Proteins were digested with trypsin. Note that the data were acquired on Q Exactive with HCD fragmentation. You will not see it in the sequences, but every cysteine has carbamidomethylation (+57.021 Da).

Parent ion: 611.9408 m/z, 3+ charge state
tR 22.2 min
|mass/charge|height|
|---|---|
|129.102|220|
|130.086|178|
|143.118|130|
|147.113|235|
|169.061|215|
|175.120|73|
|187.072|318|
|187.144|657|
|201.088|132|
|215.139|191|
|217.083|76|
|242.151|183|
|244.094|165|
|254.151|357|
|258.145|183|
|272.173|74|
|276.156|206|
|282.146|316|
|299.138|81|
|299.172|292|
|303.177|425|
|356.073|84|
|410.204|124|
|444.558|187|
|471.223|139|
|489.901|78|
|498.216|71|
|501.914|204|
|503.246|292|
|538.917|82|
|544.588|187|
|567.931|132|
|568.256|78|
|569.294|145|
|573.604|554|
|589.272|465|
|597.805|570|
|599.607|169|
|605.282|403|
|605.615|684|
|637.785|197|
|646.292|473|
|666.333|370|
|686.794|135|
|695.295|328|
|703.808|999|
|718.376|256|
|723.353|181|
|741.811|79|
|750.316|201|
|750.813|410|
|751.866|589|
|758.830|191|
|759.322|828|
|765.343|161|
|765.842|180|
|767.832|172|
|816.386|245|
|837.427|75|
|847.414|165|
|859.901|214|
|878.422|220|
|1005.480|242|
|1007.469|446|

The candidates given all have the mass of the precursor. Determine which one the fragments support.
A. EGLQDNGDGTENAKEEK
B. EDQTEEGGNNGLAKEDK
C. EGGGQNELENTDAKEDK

A - EGLQDNGDGTENAKEEK.

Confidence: secure
Identified fragments: 129.102 -> y1-H2O, 130.086 -> y1-NH3, 147.113 -> y1, 169.061 -> b2-H2O, 187.072 -> b2, 258.145 -> y2-H2O, 276.156 -> y2, 282.146 -> b3-H2O, 299.172 -> GLQ internal, 410.204 -> b4-H2O, 471.223 -> LQDN internal, 503.246 -> y9²⁺, 589.272 -> y11²⁺, 637.785 -> y12-NH3²⁺, 646.292 -> y12²⁺, 695.295 -> y13-NH3²⁺, 703.808 -> y13²⁺, 718.376 -> y6, 758.830 -> y14-H2O²⁺, 759.322 -> y14-NH3²⁺, 767.832 -> y14²⁺, 847.414 -> y7, 1005.480 -> y9